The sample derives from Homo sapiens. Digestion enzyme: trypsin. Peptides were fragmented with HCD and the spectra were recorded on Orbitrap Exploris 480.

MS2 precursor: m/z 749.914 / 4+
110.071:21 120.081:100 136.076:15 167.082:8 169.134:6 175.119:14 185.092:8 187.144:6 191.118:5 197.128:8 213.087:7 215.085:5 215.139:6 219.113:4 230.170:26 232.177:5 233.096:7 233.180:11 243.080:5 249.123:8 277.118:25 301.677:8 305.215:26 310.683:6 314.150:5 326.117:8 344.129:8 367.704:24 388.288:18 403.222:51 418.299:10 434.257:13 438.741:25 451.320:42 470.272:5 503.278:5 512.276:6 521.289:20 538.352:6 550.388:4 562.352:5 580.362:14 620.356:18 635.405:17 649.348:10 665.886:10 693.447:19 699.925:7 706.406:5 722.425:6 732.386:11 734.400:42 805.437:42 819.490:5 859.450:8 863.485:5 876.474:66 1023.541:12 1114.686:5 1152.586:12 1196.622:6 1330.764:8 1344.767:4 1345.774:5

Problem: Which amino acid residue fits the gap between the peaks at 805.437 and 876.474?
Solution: A difference of 71.037 is observed; it matches alanine (A), residue mass 71.037.

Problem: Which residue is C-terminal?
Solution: K, that is, lysine.

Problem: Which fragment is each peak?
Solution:
y1+ +K[+304.2071]: 451.320
y2+ +E: 580.362
y3+ +L: 693.447
y6++ +GSK[+304.2071]: 635.405
y7++ +E: 699.925
b1+ +[+304.2071]-E: 434.257
b2+ +S: 521.289
b3+ +V: 620.356
b4+ +N: 734.400
b5+ +A: 805.437
b6+ +A: 876.474
b7+ +F: 1023.541
b8+ +E: 1152.586
y2-H2O+: 562.352
b2-H2O+: 503.278
b6-NH3+: 859.450
a4+: 706.406
int. TL-CO: 187.144
int. AF-CO: 191.118
int. TL-H2O: 197.128
int. MT-H2O: 215.085
int. TL: 215.139
int. AF: 219.113
int. MT: 233.096
int. FE-CO: 249.123
int. FE: 277.118
immonium F: 120.081
cleaved tag: 305.215

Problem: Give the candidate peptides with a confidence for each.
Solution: [+304.2071]-ESVNAAFEMTLTEGSK[+304.2071]LEK[+304.2071]
Estimated confidence: confident

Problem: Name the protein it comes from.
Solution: Enoyl-CoA hydratase, mitochondrial (ECHS1, P30084), residues 242 to 260.

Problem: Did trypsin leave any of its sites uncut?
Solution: The count is 1, after K16.

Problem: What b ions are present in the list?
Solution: b1, b2, b3, b4, b5, b6, b7 and b8.

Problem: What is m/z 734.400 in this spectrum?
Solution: At m/z 734.400 the ion is b4+, which denotes the first 4 residues (ESVN), charge 1+.